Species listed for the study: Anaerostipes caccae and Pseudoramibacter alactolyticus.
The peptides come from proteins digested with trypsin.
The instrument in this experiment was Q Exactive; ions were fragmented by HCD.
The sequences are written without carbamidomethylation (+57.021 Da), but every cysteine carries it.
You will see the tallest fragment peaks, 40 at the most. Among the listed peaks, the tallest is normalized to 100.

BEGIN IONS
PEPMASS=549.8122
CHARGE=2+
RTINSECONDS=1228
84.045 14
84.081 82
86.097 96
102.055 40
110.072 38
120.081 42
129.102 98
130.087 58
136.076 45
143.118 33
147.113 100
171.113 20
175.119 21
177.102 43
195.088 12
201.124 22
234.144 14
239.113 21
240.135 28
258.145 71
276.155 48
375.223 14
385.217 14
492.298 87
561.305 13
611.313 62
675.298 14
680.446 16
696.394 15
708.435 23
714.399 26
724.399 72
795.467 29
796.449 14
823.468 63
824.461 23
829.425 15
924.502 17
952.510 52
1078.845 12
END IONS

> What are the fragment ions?
147.113: y_1; 276.155: y_2; 375.223: y_3; 714.399: y_6; 492.298: y_8++; 385.217: b_3; 611.313: b_5; 724.399: b_6; 823.468: b_7; 952.510: b_8; 129.102: y_1-H2O; 130.087: y_1-NH3; 258.145: y_2-H2O; 696.394: y_6-H2O; 201.124: a_2; 795.467: a_7; 84.045: immonium E-H2O; 84.081: immonium K-NH3; 86.097: immonium L/I; 102.055: immonium E

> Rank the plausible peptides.
DIRPEIVEK
P(correct): 99%

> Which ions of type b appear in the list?
b3, b5, b6, b7 and b8.

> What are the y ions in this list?
y1, y2, y3, y6 and y8.

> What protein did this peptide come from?
Inosose dehydratase (iolE, B0MFL3, Anaerostipes caccae), residues 218 to 226.

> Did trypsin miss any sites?
No site was missed.